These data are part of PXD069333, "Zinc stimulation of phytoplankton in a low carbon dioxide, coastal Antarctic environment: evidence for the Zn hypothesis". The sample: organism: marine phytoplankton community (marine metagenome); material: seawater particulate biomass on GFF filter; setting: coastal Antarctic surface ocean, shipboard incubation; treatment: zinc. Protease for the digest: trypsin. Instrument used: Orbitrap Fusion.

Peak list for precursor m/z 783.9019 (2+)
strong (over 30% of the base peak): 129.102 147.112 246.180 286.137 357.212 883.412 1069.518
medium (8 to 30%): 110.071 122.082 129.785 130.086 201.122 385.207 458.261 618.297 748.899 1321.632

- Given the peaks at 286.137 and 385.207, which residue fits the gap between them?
  Here the gap is 99.070, a match for valine (V) with its residue mass of 99.068.

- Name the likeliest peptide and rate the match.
  LGDVISVHQC[+57.0215]PDVK - 99%

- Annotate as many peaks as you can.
  110.071 imm(H) | 129.102 y1-H2O | 130.086 y1-NH3 | 147.112 y1 | 201.122 internal IS | 246.180 y2 | 286.137 b3 | 357.212 a4 | 385.207 b4 | 458.261 y4 | 618.297 y5 | 883.412 y7 | 1069.518 y9 | 1321.632 b12

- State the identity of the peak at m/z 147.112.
  m/z 147.112 is due to y1, that is, the last residue (K), charge 1+.

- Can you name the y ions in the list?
  y1, y2, y4, y5, y7 and y9.

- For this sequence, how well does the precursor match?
  The theoretical value, m/z 783.9009, yields a relative error of +1.3 ppm.

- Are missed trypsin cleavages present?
  None were missed.